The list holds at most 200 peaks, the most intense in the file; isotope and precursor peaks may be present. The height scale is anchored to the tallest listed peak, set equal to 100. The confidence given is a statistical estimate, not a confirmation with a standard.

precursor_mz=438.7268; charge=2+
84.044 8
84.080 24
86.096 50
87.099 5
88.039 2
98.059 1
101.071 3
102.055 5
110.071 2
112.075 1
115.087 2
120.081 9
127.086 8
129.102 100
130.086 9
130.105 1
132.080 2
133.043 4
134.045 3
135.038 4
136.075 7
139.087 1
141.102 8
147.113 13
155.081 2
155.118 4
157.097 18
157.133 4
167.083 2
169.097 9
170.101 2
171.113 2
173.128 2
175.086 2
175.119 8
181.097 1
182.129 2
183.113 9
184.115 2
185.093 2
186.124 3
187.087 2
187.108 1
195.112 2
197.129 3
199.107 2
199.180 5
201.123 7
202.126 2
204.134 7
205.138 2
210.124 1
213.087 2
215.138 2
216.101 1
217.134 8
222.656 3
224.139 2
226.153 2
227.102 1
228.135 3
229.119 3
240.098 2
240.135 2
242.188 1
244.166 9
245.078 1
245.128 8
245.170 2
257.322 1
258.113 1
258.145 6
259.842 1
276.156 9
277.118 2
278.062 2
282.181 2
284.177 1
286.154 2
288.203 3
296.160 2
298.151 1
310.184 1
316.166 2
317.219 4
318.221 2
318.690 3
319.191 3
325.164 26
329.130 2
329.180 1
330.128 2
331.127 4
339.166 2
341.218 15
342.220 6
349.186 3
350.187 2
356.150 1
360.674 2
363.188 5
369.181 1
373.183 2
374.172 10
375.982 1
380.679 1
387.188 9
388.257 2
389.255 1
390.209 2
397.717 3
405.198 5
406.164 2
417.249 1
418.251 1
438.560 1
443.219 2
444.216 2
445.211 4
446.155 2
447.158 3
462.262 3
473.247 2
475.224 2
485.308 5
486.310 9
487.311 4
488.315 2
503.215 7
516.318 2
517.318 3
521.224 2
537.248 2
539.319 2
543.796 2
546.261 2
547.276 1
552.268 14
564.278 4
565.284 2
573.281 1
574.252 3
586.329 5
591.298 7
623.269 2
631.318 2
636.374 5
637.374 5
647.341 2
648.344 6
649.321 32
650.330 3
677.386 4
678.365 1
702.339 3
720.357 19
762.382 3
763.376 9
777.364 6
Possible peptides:
1. GVAPFEEK (very strong)
PTMs: none
Chemical formula: C40H61N9O13
Source protein: 4-hydroxy-3-methylbut-2-en-1-yl diphosphate synthase (ferredoxin), chloroplastic (KIW84_057699, A0A9D4X561)
Protein positions: 372-379
Neutral mass: 875.439 Da
Residues the ladder does not order: G1-V2
Fragment assignments:
129.10: a2
649.32: y5
325.16: y5^2
84.08: imm. K-NH3
720.36: y6
157.10: b2
552.27: y4
147.11: y1
374.17: internal PFE
130.09: y1-NH3
120.08: imm. F
169.10: internal AP
276.16: y2
387.19: y3-H2O
84.04: imm. E-H2O
141.10: internal AP-CO
217.13: internal PF-CO
245.13: internal PF
503.22: internal PFEE
258.15: y2-H2O
405.20: y3
102.06: imm. E
445.21: internal APFE
228.14: b3
650.33: y5 isotope
277.12: internal FE
406.16: internal FEE
316.17: internal APF
170.10: internal AP isotope
171.11: internal VA
210.12: b3-H2O
130.11: a2 isotope
139.09: b2-H2O
Likely also present: GKYSGALPPTPPK/3 at m/z 438.25, with b2 186.12, y2 244.17, y3 341.22, b3 349.19, y5 539.32, b6 564.28, y6 636.37

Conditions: Biological source: Lathyrus oleraceus. Experimental condition: material: chloroplast membrane fraction; extract: sucrose gradient membrane fraction, in-gel tryptic digest. Protein digestion was performed with trypsin. Mass spectrometer used: Orbitrap Eclipse.